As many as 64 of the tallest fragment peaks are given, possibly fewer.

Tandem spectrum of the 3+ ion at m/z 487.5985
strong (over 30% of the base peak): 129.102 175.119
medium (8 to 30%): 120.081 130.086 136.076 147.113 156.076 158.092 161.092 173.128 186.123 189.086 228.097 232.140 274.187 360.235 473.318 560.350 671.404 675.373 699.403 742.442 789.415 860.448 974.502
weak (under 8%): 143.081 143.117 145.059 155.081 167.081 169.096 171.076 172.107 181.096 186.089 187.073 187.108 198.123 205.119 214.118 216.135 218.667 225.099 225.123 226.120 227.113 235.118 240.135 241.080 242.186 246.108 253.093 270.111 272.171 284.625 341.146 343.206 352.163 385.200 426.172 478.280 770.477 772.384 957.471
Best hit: TSGLKNANDSLKGR
Confidence: secure
Alternatives: none found
PTMs: none; Monoisotopic mass: 1459.7743 Da; Matched intensity: 35%; Precursor neutral mass: 1459.774 Da
Annotation:
  175.119 y1
  232.140 y2
  360.235 y3
  473.318 y4
  560.350 y5
  675.373 y6
  789.415 y7
  974.502 y9
  189.086 b2
  246.108 b3
  158.092 y1-NH3
  343.206 y3-NH3
  172.107 y3-NH3++
  957.471 y9-NH3
  171.076 b2-H2O
  228.097 b3-H2O
  161.092 a2

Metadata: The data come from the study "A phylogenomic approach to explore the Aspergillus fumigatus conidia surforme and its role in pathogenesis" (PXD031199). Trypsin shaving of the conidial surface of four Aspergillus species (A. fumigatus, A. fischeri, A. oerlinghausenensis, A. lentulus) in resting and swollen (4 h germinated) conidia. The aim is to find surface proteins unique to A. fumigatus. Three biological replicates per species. Conditions of this sample: material: conidial surface peptides (trypsin shaving); medium: potato dextrose agar. Enzyme used for proteolysis: trypsin. Recorded on Q Exactive HF.